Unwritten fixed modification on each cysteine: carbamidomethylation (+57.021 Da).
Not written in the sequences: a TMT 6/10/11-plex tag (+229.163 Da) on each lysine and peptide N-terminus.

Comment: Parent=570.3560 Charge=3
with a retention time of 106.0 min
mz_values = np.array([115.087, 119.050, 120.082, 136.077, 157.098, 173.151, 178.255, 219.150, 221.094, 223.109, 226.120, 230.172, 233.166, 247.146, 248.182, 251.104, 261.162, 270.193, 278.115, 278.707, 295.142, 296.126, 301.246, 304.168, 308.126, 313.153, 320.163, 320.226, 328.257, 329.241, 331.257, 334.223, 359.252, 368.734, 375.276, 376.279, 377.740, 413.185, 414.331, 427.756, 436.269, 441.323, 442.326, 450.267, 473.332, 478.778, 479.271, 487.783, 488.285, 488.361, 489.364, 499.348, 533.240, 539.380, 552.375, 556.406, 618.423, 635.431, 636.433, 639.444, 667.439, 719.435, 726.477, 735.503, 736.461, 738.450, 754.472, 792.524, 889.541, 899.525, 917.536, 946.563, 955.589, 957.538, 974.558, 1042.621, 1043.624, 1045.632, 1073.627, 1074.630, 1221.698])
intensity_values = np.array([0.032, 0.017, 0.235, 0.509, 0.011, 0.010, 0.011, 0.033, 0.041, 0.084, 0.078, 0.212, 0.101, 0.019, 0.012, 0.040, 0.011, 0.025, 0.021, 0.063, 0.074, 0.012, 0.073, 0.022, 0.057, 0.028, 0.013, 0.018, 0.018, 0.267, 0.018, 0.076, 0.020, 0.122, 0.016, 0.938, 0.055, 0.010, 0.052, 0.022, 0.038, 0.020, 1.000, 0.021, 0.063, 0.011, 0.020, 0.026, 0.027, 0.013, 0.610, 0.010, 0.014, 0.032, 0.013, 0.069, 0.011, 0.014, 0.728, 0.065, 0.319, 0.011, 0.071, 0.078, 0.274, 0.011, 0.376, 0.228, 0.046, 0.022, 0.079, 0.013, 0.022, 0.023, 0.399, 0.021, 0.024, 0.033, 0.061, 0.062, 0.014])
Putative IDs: {"VLPQSYGVFIK": "confident"}
PTMs: only the fixed ones
Elemental formula: C77[13C]8H135N15[15N]2O19
Calculated monoisotopic mass: 1708.0329 Da
Mass error: +7.7 ppm
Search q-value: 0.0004
Protein: Uncharacterized protein (Dhaf_3280, B8G2E8)
Protein positions: 173-183
Protein's organism: Desulfitobacterium hafniense
Precursor neutral mass: 1708.046 Da
Annotated peaks: 442.326 b2+, 376.279 y1+, 636.433 y3+, 489.364 y2+, 136.077 imm(Y), 974.558 b7+, 754.472 b5+, 667.439 b4+, 736.461 b5-H2O+, 329.241 b1+, 120.082 imm(F), 792.524 y5+, 230.172 intact tag, 233.166 internal-FI-CO, 223.109 internal-SY-CO, 917.536 b6+, 735.503 y4+, 226.120 internal-PQ, 295.142 internal-PQS-H2O, 301.246 a1+, 726.477 a5+, 639.444 a4+, 1074.630 b8+ iso1, 1073.627 b8+, 308.126 internal-SYG, 414.331 a2+, 889.541 a6+, 221.094 internal-YG, 251.104 internal-SY, 1045.632 a8+, 219.150 internal-VF-CO, 539.380 b3+, 313.153 internal-PQS, 1043.624 y7+ iso1, 957.538 b7-NH3+, 304.168 internal-GVF, 955.589 y6+, 899.525 b6-H2O+, 1042.621 y7+, 359.252 y1-NH3+, 247.146 internal-VF, 533.240 internal-PQSYG, 320.163 internal-YGV, 946.563 a7+, 261.162 internal-FI, 618.423 y3-H2O+, 157.098 internal-GV

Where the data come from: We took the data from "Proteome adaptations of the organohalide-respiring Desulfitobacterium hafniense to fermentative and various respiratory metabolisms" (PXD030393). The origin of the sample is Desulfitobacterium hafniense DCB-2. Experimental condition: strain: DCB-2; material: cells; extract: OFF-Gel peptide fraction; fraction: 12. Enzyme used for proteolysis: trypsin. For these measurements the instrument was Orbitrap Fusion Lumos and fragmentation was done by HCD.